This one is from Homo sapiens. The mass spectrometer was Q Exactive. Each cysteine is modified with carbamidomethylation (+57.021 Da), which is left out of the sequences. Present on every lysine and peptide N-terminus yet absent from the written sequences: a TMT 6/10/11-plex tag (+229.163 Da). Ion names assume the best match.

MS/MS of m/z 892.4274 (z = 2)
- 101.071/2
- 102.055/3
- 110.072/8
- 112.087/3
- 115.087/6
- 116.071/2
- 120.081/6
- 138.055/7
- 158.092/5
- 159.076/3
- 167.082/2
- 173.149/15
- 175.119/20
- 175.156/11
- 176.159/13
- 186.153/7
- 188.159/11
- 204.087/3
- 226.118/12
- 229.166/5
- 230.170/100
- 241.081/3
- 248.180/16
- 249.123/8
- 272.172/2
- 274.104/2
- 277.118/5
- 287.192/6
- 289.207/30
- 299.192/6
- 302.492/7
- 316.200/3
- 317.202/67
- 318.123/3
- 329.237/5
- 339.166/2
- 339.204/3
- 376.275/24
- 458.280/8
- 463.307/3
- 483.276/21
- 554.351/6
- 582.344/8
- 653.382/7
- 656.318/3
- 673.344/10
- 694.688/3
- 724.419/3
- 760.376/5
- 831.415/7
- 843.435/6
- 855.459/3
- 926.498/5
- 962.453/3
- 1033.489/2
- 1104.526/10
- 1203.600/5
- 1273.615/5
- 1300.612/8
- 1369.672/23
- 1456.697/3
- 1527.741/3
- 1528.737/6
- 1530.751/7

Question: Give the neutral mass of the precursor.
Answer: The calculation (m/z − 1.00728) × 2 returns 1782.840 Da.

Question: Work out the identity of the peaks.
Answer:
- y1, 175.119
- y5, 673.344
- y6, 760.376
- y7, 831.415
- y8, 962.453
- y9, 1033.489
- y10, 1104.526
- y11, 1203.600
- b1, 317.202
- y1-NH3, 158.092
- y2-NH3, 318.123
- y5-NH3, 656.318
- y13-H3PO4, 1369.672
- b3-H3PO4, 483.276
- b4-H3PO4, 582.344
- b5-H3PO4, 653.382
- b6-H3PO4, 724.419
- b7-H3PO4, 855.459
- b8-H3PO4, 926.498
- a1, 289.207
- precursor-H3PO4 2+, 843.435
- int AS, 159.076
- int PQ, 226.118
- int PQL, 339.204
- Imm-Q, 101.071
- Imm-R-NH3, 112.087
- cleaved tag, 230.170

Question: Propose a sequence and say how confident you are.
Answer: SPS[Phospho]VAAMASPQLCR, probability 95%

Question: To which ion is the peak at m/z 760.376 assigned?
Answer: Ion y6 is the peak at m/z 760.376: the last 6 residues (SPQLCR), charge 1+.

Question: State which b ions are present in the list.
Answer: b1.

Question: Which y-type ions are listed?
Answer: y1, y5, y6, y7, y8, y9, y10 and y11.

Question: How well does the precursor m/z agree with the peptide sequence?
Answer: A theoretical m/z of 892.4253 puts the error at +2.3 ppm.